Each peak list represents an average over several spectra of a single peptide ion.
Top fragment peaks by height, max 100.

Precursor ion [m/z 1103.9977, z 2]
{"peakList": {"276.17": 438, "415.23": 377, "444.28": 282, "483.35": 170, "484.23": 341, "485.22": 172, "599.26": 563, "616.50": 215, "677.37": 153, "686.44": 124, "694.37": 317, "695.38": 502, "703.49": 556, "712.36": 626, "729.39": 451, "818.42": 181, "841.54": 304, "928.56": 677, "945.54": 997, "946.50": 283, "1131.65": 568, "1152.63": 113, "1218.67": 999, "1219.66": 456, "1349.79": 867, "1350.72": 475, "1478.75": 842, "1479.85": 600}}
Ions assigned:
- y2, 276.17
- y6, 703.49
- y8, 945.54
- y10, 1131.65
- y11, 1218.67
- y12, 1349.79
- y13, 1478.75
- b4, 415.23
- b6, 616.50
- b7, 729.39
- y6-NH3, 686.44
- b5-H2O, 484.23
- b6-NH3, 599.26
- b7-NH3, 712.36
- y8 isotope, 946.50
- y11 isotope, 1219.66
- y12 isotope, 1350.72
- y13 isotope, 1479.85
Assignment: NNEGSNIEMSSVQNIANEEK
Est. probability: 0.90
PTMs: none | Calculated monoisotopic mass: 2205.9808 Da | Share of listed intensity explained: 77% | Bonds covered: 9 of 19

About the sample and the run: Taxonomy: Zea mays. Method used for fragmentation: HCD. Expect fragment mass errors of up to 0.5 m/z.